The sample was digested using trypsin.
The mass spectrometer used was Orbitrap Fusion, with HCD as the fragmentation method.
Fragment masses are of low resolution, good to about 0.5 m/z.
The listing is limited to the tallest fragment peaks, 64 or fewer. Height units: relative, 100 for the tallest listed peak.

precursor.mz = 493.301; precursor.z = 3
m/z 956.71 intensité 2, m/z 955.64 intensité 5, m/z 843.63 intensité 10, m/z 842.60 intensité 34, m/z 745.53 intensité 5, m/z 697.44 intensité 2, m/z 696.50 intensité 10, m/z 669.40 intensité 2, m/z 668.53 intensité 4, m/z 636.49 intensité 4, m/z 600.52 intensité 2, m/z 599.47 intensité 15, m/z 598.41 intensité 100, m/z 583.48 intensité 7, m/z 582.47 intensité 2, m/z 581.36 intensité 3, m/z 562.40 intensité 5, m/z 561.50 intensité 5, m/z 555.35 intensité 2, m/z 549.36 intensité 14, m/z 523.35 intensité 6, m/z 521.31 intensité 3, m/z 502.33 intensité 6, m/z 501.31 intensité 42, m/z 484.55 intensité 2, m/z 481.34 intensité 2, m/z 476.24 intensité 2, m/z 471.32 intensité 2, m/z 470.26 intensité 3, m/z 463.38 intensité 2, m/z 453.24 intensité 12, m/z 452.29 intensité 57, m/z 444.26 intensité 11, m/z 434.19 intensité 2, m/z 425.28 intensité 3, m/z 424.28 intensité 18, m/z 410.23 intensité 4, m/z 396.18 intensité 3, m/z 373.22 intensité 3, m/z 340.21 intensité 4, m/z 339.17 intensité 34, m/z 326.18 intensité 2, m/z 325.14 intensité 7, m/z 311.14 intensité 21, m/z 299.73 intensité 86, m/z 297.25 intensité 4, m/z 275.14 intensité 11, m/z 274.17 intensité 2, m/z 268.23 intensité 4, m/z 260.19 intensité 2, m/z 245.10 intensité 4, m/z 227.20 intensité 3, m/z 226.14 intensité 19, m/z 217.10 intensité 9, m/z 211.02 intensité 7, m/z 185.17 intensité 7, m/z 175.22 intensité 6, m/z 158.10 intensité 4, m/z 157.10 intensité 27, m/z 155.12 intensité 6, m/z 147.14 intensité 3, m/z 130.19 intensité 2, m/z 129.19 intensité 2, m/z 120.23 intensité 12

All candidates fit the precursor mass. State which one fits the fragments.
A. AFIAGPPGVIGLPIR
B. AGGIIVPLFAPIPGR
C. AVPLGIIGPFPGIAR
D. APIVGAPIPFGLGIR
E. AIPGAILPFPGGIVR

E, i.e. AIPGAILPFPGGIVR. Tally of matched b and y ions: 3 for A, 3 for B, 4 for C, 4 for D and 15 for E.

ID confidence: 99%
Assignments: 120.23 -> Imm-F | 157.10 -> y1-H2O or a2 | 175.22 -> y1 | 185.17 -> b2 | 274.17 -> y2 | 299.73 -> y6^2 | 311.14 -> a4 | 339.17 -> b4 | 373.22 -> y7^2 | 410.23 -> b5 | 444.26 -> y4 | 501.31 -> y5 | 502.33 -> y5 13C | 523.35 -> b6 | 581.36 -> y6-NH3 | 598.41 -> y6 | 599.47 -> y6 13C | 636.49 -> b7 | 745.53 -> y7 | 842.60 -> y8 | 843.63 -> y8 13C | 955.64 -> y9 | 956.71 -> y9 13C